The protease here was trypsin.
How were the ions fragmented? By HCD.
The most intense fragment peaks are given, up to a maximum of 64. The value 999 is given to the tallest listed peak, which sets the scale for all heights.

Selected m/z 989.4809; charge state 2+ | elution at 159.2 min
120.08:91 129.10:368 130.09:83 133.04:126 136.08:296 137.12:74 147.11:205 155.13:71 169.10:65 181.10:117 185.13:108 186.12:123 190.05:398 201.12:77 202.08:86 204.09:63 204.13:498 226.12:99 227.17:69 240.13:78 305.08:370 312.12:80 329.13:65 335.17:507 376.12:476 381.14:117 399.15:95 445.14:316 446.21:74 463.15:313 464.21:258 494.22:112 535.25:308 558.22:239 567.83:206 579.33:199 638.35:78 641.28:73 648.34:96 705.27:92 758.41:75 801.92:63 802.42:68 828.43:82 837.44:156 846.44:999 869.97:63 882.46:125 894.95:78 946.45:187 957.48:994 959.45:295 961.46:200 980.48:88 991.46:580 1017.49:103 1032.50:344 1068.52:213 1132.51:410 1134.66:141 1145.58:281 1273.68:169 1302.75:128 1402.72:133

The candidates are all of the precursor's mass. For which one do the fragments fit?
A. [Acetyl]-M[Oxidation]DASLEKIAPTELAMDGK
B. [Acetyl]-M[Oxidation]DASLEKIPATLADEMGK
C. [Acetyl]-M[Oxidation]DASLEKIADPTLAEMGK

The answer is [Acetyl]-M[Oxidation]DASLEKIADPTLAEMGK, option C. Matched fragment ions of the b and y series: 18 for A, 18 for B and 24 for C.

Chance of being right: 0.99
Marked peaks: 129.10 is y(1)-H2O, 130.09 is y(1)-NH3, 147.11 is y(1), 185.13 is internal-IA, 186.12 is y(2)-H2O, 190.05 is b(1), 201.12 is internal-SL, 204.13 is y(2), 305.08 is b(2), 312.12 is b(3)-CH4SO, 335.17 is y(3), 376.12 is b(3), 399.15 is b(4)-CH4SO, 445.14 is b(4)-H2O, 446.21 is y(4)-H2O, 463.15 is b(4), 464.21 is y(4), 535.25 is y(5), 558.22 is b(5)-H2O, 641.28 is b(6)-CH4SO, 648.34 is y(6), 705.27 is b(6), 758.41 is y(14)^2, 801.92 is y(15)^2, 802.42 is y(15)^2 M+1, 828.43 is y(8)-H2O, 837.44 is y(16)^2, 846.44 is y(8), 894.95 is y(17)^2, 946.45 is b(8), 957.48 is precursor-CH4SO^2, 961.46 is y(9), 980.48 is precursor-H2O^2, 1017.49 is b(9), 1032.50 is y(10), 1068.52 is b(10)-CH4SO, 1132.51 is b(10), 1145.58 is y(11), 1273.68 is y(12), 1402.72 is y(13)